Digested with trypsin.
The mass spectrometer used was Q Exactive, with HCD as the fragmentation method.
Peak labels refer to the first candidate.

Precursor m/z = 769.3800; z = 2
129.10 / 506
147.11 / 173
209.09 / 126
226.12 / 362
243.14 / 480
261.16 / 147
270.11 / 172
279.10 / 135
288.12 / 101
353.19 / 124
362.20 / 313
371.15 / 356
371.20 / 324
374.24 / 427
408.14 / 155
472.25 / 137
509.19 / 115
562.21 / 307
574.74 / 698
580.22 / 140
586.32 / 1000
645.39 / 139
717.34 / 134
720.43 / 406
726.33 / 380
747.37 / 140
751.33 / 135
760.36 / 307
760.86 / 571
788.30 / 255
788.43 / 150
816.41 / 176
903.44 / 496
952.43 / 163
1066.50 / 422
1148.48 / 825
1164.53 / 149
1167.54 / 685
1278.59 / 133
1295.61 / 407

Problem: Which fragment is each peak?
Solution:
y1 147.11
y3 374.24
y5 586.32
y7 816.41
y8 903.44
y9 1066.50
y10 1167.54
y11 1295.61
b2 243.14
b3 371.20
b4 472.25
b8 952.43
y1-H2O 129.10
y11-NH3 1278.59
b2-NH3 226.12
b3-H2O 353.19
prec-H2O^2+ 760.36
prec-NH3^2+ 760.86

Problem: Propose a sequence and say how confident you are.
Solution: NKQTYSTEPN(deam)NLK
Confidence in the match: secure

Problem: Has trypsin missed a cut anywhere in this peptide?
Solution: Missed cleavages: 1; C-terminal to K2.